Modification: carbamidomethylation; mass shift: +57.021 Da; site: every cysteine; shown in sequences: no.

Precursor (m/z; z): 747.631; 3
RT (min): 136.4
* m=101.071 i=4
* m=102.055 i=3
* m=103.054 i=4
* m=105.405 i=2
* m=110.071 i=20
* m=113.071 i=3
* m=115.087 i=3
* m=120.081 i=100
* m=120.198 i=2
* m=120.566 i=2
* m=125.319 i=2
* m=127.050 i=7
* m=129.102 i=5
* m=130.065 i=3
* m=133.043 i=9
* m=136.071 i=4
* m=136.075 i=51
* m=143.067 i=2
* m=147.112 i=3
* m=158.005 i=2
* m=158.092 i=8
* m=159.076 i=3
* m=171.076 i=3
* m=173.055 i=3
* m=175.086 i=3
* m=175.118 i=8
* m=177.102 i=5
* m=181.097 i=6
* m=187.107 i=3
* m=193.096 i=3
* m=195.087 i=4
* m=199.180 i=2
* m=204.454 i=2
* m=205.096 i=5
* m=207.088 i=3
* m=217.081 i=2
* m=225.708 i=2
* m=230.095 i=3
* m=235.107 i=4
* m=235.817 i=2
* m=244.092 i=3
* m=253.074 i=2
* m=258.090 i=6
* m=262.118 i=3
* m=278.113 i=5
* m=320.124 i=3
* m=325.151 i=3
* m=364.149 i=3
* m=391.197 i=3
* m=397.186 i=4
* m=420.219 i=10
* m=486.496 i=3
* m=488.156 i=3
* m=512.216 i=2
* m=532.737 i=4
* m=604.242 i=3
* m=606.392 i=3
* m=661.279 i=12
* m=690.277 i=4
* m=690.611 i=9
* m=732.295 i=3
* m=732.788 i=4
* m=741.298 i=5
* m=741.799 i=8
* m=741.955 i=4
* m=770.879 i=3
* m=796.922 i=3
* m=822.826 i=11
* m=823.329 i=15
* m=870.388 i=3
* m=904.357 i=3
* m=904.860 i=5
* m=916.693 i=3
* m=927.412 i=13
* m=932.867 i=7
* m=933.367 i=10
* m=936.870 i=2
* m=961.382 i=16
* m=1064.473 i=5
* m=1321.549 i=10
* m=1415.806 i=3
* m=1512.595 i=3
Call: GDFGGYYCPCHGSTFDTSGR
Reliability: firm
Mods: only the fixed ones
Chemical formula: C95H129N27O33S2
Backbone bonds with an ion: 12 of 19
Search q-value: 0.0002
From protein: Cytochrome b-c1 complex subunit Rieske, mitochondrial (bma-isp-1.2, A0A0J9Y0K8)
Position in protein: 226-245
Protein's organism: Brugia malayi
Neutral mass: 2239.871 Da
Explained peaks: immonium F (120.081); immonium Y (136.075); immonium H (110.071); y17(2+) (961.382); y14(2+) iso1 (823.329); y9 (927.412); y12(2+) (661.279); y14(2+) (822.826); y4 (420.219); y12 (1321.549); y16(2+) iso1 (933.367); y18(3+) iso1 (690.611); immonium C(cam) (133.043); y13(2+) iso1 (741.799); y1-NH3 (158.092); y1 (175.118); y16(2+) (932.867); internal-CP (258.090); internal-FG (205.096); y10 (1064.473); y15(2+) iso1 (904.860); y13(2+) (741.298); internal-GGY (278.113); internal-FG-CO (177.102); internal-HG (195.087); y13-NH3(2+) (732.788); precursor-NH3(3+) (741.955); y10(2+) (532.737); y18(3+) (690.277); internal-FGG (262.118); y8 (870.388); b3 (320.124); b2 (173.055); y11-NH3(2+) (604.242); y15(2+) (904.357); internal-CP-CO (230.095); y13-H2O(2+) (732.295); internal-TFD (364.149); internal-DT (217.081)

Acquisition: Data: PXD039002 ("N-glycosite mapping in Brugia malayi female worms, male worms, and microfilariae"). Species: Brugia malayi. The sample: material: whole worms; time: adult male; treatment: PNGase F deglycosylation in 18O water; extract: total tryptic peptides (no enrichment). Cleavage enzyme: trypsin. Tandem mass spectra were obtained on Q Exactive.